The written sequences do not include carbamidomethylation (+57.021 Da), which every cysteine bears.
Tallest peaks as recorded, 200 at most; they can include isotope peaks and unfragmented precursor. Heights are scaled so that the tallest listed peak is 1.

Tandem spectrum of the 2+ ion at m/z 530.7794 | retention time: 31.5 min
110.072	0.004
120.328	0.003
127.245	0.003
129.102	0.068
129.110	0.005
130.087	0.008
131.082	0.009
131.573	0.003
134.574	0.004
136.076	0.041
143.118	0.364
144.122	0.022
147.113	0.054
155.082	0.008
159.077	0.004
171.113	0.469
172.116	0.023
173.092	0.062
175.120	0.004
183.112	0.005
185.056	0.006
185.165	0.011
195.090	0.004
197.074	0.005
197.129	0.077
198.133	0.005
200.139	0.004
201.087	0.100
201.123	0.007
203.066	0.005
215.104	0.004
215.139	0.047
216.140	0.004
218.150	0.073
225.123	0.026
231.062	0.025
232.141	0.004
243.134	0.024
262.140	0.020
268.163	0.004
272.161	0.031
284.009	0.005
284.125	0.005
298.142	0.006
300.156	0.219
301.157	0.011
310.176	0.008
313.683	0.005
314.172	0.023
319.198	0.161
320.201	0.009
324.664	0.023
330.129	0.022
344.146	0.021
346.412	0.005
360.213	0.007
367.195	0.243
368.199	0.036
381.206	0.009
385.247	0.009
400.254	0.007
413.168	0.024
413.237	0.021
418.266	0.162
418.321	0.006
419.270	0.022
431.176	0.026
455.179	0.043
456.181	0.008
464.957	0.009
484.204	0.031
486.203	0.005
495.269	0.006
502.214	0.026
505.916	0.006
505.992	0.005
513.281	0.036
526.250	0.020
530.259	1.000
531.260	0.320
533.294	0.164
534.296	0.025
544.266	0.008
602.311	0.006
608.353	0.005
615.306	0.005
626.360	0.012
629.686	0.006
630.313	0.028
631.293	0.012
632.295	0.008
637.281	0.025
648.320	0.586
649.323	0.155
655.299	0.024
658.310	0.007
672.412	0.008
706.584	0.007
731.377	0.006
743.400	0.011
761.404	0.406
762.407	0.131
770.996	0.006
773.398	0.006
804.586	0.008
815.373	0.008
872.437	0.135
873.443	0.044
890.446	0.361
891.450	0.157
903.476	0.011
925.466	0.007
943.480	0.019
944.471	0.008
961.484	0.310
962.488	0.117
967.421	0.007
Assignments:
147.113 y1 +K
218.150 y2 +A
319.198 y3 +T
418.266 y4 +V
533.294 y5 +D
648.320 y6 +N(+0.98)
324.664 y6++
761.404 y7 +L
381.206 y7++
890.446 y8 +E
961.484 y9 +A
171.113 b2 +VA
300.156 b3 +E
413.237 b4 +L
129.102 y1-H2O
130.087 y1-NH3
200.139 y2-H2O
201.123 y2-NH3
400.254 y4-H2O
630.313 y6-H2O
631.293 y6-NH3
743.400 y7-H2O
872.437 y8-H2O
943.480 y9-H2O
143.118 a2
272.161 a3
385.247 a4
155.082 int. TA-H2O
173.092 int. TA
201.087 int. AE
203.066 int. N(+0.98)D-CO
215.104 int. DV
215.139 int. EL-CO
225.123 int. EL-H2O
231.062 int. N(+0.98)D
243.134 int. EL
314.172 int. AEL
330.129 int. N(+0.98)DV
344.146 int. LN(+0.98)D
431.176 int. N(+0.98)DVT
144.122 a2 13C
172.116 b2 13C
216.140 int. EL-CO 13C
301.157 b3 13C
320.201 y3 13C
419.270 y4 13C
534.296 y5 13C
632.295 y6-NH3 13C
649.323 y6 13C
762.407 y7 13C
873.443 y8-H2O 13C
891.450 y8 13C
962.488 y9 13C
Interpretation: VAELN(+0.98)DVTAK, confident
Theoretical neutral mass: 1059.5448 Da; Error: -0.5 ppm; Matched intensity: 68%; Backbone bonds with an ion: 9 of 9; Protein: RING finger protein 141 (RNF141, Q8WVD5); Residues: 42-51; Neutral mass: 1059.544 Da

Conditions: Sample species: Homo sapiens. The protease here was trypsin. Peptides were fragmented with HCD.